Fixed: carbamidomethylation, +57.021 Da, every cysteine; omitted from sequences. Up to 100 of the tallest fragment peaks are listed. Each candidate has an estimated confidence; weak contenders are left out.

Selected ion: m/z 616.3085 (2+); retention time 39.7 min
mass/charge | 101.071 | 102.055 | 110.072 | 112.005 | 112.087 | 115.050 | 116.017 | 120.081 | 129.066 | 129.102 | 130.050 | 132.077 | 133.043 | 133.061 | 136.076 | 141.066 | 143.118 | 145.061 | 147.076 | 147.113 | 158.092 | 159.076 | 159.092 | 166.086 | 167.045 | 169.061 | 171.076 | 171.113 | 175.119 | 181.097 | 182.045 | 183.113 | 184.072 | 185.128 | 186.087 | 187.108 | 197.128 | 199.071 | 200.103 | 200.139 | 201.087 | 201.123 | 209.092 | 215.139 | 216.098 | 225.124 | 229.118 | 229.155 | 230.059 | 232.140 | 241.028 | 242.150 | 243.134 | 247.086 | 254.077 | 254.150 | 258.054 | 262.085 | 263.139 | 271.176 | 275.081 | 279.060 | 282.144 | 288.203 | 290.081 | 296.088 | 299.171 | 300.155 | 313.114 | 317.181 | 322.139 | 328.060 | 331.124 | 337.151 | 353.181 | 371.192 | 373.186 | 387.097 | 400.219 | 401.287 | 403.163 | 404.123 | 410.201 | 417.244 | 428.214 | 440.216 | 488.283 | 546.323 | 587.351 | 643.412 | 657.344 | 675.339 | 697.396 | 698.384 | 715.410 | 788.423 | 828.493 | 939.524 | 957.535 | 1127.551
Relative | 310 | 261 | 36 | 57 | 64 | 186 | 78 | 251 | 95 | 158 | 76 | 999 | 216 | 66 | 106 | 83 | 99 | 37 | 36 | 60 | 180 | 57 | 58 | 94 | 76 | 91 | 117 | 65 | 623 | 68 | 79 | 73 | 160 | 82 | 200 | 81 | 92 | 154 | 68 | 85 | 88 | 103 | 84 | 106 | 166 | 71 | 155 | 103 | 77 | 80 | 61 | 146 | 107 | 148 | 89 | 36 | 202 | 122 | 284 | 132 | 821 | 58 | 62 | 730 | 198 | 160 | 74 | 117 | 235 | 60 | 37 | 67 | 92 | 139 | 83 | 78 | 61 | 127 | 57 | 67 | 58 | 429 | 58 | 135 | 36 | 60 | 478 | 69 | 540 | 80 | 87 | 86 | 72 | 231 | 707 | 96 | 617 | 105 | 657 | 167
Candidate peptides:
  NCELQVAEIR | 0.99
Intensity explained: 58% | Bonds covered: 8 of 9 | Order taken from the database: N1-C2
Peaks accounted for: 175.12 [y1 +R] | 288.20 [y2 +I] | 417.24 [y3 +E] | 488.28 [y4 +A] | 587.35 [y5 +V] | 715.41 [y6 +Q] | 828.49 [y7 +L] | 957.54 [y8 +E] | 275.08 [b2 +NC] | 404.12 [b3 +E] | 158.09 [y1-NH3] | 271.18 [y2-NH3] | 400.22 [y3-NH3] | 697.40 [y6-H2O] | 698.38 [y6-NH3] | 939.52 [y8-H2O] | 258.05 [b2-NH3] | 387.10 [b3-NH3] | 247.09 [a2] | 143.12 [internal VA-CO] | 171.11 [internal VA] | 201.09 [internal AE] | 215.14 [internal EL-CO] | 225.12 [internal EL-H2O] | 242.15 [internal LQ] | 243.13 [internal EL] | 262.09 [internal CE-CO] | 282.14 [internal VAE-H2O] | 290.08 [internal CE] | 299.17 [internal QVA] | 300.16 [internal VAE] | 353.18 [internal ELQ-H2O] | 371.19 [internal ELQ] | 403.16 [internal CEL] | 428.21 [internal QVAE] | 101.07 [immonium Q] | 102.06 [immonium E] | 112.09 [immonium R-NH3] | 133.04 [immonium C(cam)]

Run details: This sample is of Synechococcus elongatus PCC 7942 = FACHB-805 origin. The study examines how thylakoid membranes and photosynthetic complexes are formed in the cyanobacterium Synechococcus elongatus PCC 7942. Thylakoid biogenesis was modulated by light: cultures were grown 14 days under growth light or high light, then the high-light culture was moved to low light for 5 days. Thylakoid membrane proteomes were compared across these stages by label-free quantification. The sample: strain: PCC 7942; material: isolated thylakoid membranes; genotype: wild type; medium: BG11; treatment: growth light (40 µmol photons m-2 s-1); time: 14 days. The digest was prepared with trypsin. The peptides were measured on Q Exactive.